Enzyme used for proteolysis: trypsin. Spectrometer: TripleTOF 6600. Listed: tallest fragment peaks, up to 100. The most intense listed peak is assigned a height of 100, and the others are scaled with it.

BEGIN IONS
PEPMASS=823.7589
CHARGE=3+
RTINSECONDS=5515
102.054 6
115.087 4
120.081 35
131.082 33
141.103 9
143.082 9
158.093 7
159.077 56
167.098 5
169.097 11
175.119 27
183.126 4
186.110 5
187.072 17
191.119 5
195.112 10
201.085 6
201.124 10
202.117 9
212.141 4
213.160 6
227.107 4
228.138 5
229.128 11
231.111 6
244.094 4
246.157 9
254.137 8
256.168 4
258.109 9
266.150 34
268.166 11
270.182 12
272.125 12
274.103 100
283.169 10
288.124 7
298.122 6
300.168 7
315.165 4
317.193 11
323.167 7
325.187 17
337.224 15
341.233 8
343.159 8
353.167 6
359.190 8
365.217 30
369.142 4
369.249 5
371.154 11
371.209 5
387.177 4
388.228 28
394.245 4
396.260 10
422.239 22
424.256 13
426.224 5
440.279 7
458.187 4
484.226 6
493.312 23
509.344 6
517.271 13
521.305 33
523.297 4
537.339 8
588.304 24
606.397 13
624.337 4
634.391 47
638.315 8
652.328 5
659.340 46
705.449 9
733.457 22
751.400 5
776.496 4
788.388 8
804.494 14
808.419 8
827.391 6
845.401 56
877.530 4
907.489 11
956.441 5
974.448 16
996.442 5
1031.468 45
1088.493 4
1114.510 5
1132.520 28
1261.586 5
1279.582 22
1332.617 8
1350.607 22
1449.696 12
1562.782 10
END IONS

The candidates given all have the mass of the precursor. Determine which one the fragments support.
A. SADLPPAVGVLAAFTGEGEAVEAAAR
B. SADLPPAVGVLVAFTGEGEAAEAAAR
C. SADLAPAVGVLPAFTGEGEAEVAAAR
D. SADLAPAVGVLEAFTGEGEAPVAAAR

The answer is B, SADLPPAVGVLVAFTGEGEAAEAAAR. Looking at matched b and y ions, we get 13 for A, 22 for B, 6 for C and 7 for D.

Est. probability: 0.99
Explained peaks:
m/z 102.054: imm E
m/z 115.087: AA-CO internal
m/z 120.081: imm F
m/z 131.082: a2
m/z 141.103: PA-CO internal
m/z 143.082: AA internal
m/z 158.093: y1-NH3
m/z 159.077: b2
m/z 169.097: PA internal
m/z 175.119: y1
m/z 187.072: AD internal
m/z 195.112: PP internal
m/z 201.085: EA internal
m/z 213.160: VL internal
m/z 229.128: y2-NH3
m/z 244.094: GEG internal
m/z 246.157: y2
m/z 258.109: GEA internal
m/z 266.150: PPA internal
m/z 268.166: PAV internal
m/z 270.182: GVL internal
m/z 272.125: EAA internal
m/z 274.103: b3
m/z 300.168: y3-NH3
m/z 317.193: y3
m/z 325.187: PAVG internal
m/z 343.159: AAEA internal
m/z 365.217: PPAV internal
m/z 369.249: VGVL internal
m/z 371.209: y4-NH3
m/z 388.228: y4
m/z 422.239: PPAVG internal
m/z 424.256: PAVGV internal
m/z 517.271: y5
m/z 521.305: PPAVGV internal
m/z 537.339: PAVGVL internal
m/z 588.304: y6
m/z 624.337: a7
m/z 652.328: b7
m/z 659.340: y7
m/z 751.400: b8
m/z 788.388: y8
m/z 808.419: b9
m/z 827.391: y9-H2O
m/z 845.401: y9
m/z 907.489: b10
m/z 956.441: y10-H2O
m/z 974.448: y10
m/z 1031.468: y11
m/z 1114.510: y12-H2O
m/z 1132.520: y12
m/z 1261.586: y13-H2O
m/z 1279.582: y13
m/z 1332.617: y14-H2O
m/z 1350.607: y14
m/z 1449.696: y15
m/z 1562.782: y16